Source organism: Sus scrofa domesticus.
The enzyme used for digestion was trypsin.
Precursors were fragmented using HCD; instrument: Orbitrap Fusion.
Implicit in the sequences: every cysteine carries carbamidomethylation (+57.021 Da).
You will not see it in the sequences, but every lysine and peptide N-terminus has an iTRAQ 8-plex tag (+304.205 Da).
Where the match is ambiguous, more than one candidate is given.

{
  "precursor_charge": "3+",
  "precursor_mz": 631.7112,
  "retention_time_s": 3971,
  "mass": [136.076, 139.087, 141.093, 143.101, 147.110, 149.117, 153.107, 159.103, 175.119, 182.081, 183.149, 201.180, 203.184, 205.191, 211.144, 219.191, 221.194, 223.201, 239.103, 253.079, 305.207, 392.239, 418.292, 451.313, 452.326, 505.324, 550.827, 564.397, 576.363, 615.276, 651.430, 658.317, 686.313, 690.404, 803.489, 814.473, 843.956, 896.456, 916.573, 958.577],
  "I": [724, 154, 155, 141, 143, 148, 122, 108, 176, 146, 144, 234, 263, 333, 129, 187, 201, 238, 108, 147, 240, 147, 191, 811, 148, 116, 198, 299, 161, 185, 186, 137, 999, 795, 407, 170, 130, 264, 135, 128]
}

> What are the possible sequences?
SLANIIYYSLK 99%

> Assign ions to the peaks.
ion	m/z
immonium Y	136.076
b_1+	392.239
y_1+	451.313
b_2+	505.324
y_2+	564.397
b_3+	576.363
y_3+	651.430
b_4+	690.404
b_5+	803.489
b_6+	916.573

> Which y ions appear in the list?
y1, y2 and y3.